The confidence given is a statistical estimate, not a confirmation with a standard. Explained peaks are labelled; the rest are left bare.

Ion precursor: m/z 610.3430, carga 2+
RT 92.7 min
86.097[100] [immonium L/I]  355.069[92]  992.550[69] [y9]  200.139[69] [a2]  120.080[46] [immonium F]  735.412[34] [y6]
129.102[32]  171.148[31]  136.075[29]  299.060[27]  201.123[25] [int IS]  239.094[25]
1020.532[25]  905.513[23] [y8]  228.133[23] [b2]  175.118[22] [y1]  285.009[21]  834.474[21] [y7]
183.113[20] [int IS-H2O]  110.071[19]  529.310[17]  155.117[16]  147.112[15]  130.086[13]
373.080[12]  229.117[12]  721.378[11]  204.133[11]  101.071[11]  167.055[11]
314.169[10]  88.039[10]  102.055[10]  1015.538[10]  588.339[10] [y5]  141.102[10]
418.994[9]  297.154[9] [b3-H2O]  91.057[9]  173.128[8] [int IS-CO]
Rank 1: NISAVFLNVSR (confidence 99%)
PTMs: none
Elemental formula: C54H90N16O16
Calculated mass: 1218.6721 Da
Share of listed intensity explained: 49%
Bond coverage: 6 of 10
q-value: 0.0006
Observed mass: 1218.671 Da
Residues whose order the peaks leave open: N1-I2, L7-S10

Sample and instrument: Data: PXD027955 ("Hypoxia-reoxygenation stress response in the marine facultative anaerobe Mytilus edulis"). The sample analysed here came from Mytilus edulis. The study tests how isolated mitochondria of the blue mussel respond to acute hypoxia-reoxygenation stress (10 min anoxia then 15 min reoxygenation) compared with normoxic controls. Enriched mitochondrial phosphoproteins were analysed by label-free LC-MS/MS in five biological replicates per condition. Experimental condition: material: digestive gland mitochondria; extract: phosphoprotein enrichment; treatment: hypoxia-reoxygenation (10 min anoxia, 15 min reoxygenation). The peptides result from digestion with trypsin. Instrument: Q Exactive.